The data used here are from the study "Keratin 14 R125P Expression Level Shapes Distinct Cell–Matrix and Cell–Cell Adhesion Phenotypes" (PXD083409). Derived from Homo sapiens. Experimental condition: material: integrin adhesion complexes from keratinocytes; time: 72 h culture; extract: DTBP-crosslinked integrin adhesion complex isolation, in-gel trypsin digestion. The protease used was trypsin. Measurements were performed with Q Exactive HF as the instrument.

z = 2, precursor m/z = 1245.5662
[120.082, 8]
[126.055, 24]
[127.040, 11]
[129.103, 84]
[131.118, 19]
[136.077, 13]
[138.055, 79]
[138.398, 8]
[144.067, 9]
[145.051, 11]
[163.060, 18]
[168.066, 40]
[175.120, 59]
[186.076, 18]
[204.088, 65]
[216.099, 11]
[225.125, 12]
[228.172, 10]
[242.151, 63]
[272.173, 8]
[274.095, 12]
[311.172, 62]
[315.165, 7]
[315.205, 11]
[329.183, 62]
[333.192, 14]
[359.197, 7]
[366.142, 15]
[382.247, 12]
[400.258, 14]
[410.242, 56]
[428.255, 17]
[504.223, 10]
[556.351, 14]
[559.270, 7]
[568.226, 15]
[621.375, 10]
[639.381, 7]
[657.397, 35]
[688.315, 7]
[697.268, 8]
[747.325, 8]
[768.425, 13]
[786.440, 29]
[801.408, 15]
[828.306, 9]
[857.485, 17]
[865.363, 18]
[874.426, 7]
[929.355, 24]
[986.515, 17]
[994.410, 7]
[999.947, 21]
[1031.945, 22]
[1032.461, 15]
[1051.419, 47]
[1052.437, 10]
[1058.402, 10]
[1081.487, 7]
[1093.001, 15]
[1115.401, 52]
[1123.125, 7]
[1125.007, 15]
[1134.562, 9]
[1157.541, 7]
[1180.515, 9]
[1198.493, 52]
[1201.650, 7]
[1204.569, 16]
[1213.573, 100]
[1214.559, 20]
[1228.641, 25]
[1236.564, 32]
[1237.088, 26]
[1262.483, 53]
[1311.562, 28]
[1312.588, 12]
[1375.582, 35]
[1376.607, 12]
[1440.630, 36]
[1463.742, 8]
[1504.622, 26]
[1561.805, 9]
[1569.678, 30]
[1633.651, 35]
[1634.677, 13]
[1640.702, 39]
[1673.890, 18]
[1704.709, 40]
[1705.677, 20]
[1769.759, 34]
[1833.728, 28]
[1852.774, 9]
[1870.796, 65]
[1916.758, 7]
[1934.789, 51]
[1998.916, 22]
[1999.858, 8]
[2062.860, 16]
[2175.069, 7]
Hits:
  IQSVKTEAEELFGETMEMM[+15.9949]DR | 55%
  IQSVKTEAEELFGETMEM[+15.9949]MDR | 45%
These differ only in where the modification sits.
Protein's organism: Homo sapiens; Measured neutral mass: 2489.118 Da
What each peak is, assuming the first:
m/z 175.12: y1
m/z 568.23: y4
m/z 697.27: y5
m/z 828.31: y6
m/z 929.36: y7
m/z 1058.40: y8
m/z 1115.40: y9
m/z 1262.48: y10
m/z 1375.58: y11
m/z 1504.62: y12
m/z 1633.65: y13
m/z 1704.71: y14
m/z 1833.73: y15
m/z 1934.79: y16
m/z 2062.86: y17
m/z 1031.95: y17²⁺
m/z 1081.49: y18²⁺
m/z 1125.01: y19²⁺
m/z 242.15: b2
m/z 329.18: b3
m/z 428.26: b4
m/z 556.35: b5
m/z 657.40: b6
m/z 786.44: b7
m/z 857.49: b8
m/z 986.52: b9
m/z 1228.64: b11
m/z 1561.81: b14
m/z 504.22: y4-CH4SO
m/z 865.36: y7-CH4SO
m/z 1051.42: y9-CH4SO
m/z 1198.49: y10-CH4SO
m/z 1440.63: y12-CH4SO
m/z 1640.70: y14-CH4SO
m/z 1870.80: y16-CH4SO
m/z 1916.76: y16-H2O
m/z 999.95: y17-CH4SO²⁺
m/z 1093.00: y19-CH4SO²⁺
m/z 1180.52: y20-NH3²⁺
m/z 225.13: b2-NH3
m/z 311.17: b3-H2O
m/z 410.24: b4-H2O
m/z 639.38: b6-H2O
m/z 768.43: b7-H2O
m/z 400.26: a4
m/z 1213.57: p-CH4SO²⁺
m/z 1236.56: p-H2O²⁺
m/z 216.10: internal QS
m/z 228.17: internal VK
m/z 315.17: internal QSV
m/z 315.21: internal SVK
m/z 359.20: internal KTE
m/z 120.08: imm. F